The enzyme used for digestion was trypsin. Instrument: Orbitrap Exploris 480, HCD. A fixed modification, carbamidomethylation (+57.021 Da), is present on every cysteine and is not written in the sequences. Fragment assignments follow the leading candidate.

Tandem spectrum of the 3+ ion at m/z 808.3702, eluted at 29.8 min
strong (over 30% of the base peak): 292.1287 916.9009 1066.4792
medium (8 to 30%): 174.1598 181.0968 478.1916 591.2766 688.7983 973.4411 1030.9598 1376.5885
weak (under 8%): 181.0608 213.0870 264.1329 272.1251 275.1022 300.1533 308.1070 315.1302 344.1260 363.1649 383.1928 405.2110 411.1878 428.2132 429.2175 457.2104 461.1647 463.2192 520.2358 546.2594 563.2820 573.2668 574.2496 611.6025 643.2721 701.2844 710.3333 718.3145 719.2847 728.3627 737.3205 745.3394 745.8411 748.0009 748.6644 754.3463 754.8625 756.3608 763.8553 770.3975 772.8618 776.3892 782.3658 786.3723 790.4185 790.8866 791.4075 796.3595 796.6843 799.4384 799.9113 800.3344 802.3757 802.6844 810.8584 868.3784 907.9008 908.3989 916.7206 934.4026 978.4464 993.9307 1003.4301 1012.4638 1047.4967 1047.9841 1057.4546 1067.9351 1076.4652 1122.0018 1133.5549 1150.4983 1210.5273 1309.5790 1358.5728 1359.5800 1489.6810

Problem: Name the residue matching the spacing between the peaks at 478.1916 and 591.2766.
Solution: It works out to 113.0850, which fits leucine or isoleucine (L/I) (residue mass 113.0841).

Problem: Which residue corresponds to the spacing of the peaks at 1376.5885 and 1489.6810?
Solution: The separation is 113.0925, consistent with leucine or isoleucine (L/I) at residue mass 113.0841.

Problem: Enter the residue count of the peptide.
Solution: A total of 21 residues.

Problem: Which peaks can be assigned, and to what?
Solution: y6 at 776.39, y8 +SD at 978.45, y10 +GD at 1150.50, y12 +PE at 1376.59, y12²⁺ at 688.80, y13 +L at 1489.68, y13²⁺ at 745.34, y14²⁺ +M at 810.86, y15²⁺ +D at 868.38, y16²⁺ +P at 916.90, y17²⁺ +I at 973.44, y18²⁺ +D at 1030.96, y19²⁺ +A at 1066.48, b2 +YQ at 292.13, b3 +A at 363.16, b4 +D at 478.19, b5 +I at 591.28, b8 +PDM at 934.40, y12-H2O at 1358.57, y12-NH3 at 1359.58, y16-H2O²⁺ at 907.90, y16-NH3²⁺ at 908.40, y19-H2O²⁺ at 1057.45, y20-NH3²⁺ at 1122.00, b2-NH3 at 275.10, b4-NH3 at 461.16, b5-H2O at 573.27, b5-NH3 at 574.25, a2 at 264.13, a5 at 563.28, precursor-NH3³⁺ at 802.68, int(PD) at 213.09, int(ADI) at 300.15, int(QAD) at 315.13, int(PDM) at 344.13, int(QADI) at 428.21, int(IPDM) at 457.21, y13²⁺ 13C at 745.84

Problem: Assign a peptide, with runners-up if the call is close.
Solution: YQADIPDMLPEGDSDEREQSK
How sure: probable

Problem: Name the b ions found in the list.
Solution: b2, b3, b4, b5 and b8.

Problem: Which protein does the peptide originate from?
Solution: Metastasis-associated protein MTA3 (Mta3, Q3UII8), residues 156 to 176.